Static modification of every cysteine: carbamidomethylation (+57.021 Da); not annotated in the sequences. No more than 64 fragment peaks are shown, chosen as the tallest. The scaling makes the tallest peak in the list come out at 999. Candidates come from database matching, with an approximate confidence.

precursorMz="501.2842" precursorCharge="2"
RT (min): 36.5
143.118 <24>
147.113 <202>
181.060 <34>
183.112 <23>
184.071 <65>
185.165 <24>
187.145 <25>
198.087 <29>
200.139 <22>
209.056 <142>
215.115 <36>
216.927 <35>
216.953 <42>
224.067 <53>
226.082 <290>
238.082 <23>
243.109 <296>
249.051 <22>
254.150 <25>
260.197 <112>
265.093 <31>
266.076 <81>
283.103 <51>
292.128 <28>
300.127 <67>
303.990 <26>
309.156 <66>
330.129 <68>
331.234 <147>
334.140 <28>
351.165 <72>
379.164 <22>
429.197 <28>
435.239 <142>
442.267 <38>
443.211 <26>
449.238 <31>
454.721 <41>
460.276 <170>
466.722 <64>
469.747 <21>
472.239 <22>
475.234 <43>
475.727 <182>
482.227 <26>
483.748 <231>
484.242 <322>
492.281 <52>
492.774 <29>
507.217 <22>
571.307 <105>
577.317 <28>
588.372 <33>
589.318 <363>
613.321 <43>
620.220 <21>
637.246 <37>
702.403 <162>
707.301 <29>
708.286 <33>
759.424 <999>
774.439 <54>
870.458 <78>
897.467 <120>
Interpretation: QVGEAVASLK
Est. probability: 65%
Marked peaks: 147.11 [y1], 200.14 [a2], 260.20 [y2], 492.28 [precursor-H2O(2+)], 492.77 [precursor-NH3(2+)], 588.37 [y6], 774.44 [y8]
Further peaks fit a co-eluting peptide: NQGIEEALK [z=2] - 243.11 [b2], 331.23 [y3], 460.28 [y4], 589.32 [y5], 702.40 [y6], 759.42 [y7]

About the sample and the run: Species of origin: Bos taurus. Sample conditions: material: testes parenchyma. Digestion: trypsin. Fragmentation: HCD; instrument: Q Exactive.